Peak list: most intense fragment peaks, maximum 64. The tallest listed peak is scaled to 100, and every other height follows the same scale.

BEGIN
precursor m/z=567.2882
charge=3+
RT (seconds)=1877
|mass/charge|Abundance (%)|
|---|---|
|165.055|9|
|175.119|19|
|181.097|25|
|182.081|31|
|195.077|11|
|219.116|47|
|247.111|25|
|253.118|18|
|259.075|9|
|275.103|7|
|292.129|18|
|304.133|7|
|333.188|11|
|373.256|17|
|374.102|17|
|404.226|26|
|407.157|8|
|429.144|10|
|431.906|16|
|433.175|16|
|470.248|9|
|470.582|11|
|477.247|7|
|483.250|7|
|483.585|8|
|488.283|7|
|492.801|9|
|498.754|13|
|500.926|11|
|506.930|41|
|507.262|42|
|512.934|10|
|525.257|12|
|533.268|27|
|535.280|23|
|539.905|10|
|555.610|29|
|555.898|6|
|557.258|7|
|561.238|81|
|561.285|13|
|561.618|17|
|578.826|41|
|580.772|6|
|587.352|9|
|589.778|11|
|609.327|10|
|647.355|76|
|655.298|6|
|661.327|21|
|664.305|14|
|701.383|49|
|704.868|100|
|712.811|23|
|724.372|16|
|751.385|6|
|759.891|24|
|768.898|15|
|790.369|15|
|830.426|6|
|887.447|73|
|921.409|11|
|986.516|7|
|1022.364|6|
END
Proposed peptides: {"YQDHGDRLQVDVVR": 0.99}
Modifications: none; Theoretical neutral mass: 1698.8438 Da; Bonds covered: 9 of 13; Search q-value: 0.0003; Observed mass: 1698.843 Da; Stretches of unproven order: G5-D6, R7-Q9
Explained peaks:
  175.119 y1
  275.103 b2-NH3
  292.129 b2
  373.256 y3
  407.157 b3
  431.906 y11 3+
  470.248 y12 3+
  470.582 y12 3+ 13C
  488.283 y4
  492.801 y8 2+
  512.934 y13 3+
  557.258 b9 2+
  561.285 precursor-H2O 3+
  561.618 precursor-NH3 3+
  578.826 y10 2+
  587.352 y5
  647.355 y11 2+
  655.298 b11-H2O 2+
  664.305 b11 2+
  704.868 y12 2+
  759.891 y13-H2O 2+
  768.898 y13 2+
Likely interfering peptide: QM(+15.99)DMEKMEQEASAR [z=3] - y3 333.188, y4 404.226, y5 533.268, y6 661.327, y7 790.369, y8 921.409

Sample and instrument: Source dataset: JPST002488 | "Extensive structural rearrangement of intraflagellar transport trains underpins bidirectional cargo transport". Sample origin: Chlamydomonas reinhardtii. Sample conditions: strain: CC-4422 (dhc1b-3, mt+); genotype: dhc1b-3 temperature-sensitive dynein-2 heavy chain mutant; material: cilia; treatment: 34 °C for 10 hours, in situ DSSO cross-linking; medium: Tris-acetate-phosphate (TAP); extract: DSSO cross-linked peptides, size exclusion chromatography fraction; fraction: SEC B12. Digest: trypsin. MS/MS acquired on Orbitrap Eclipse.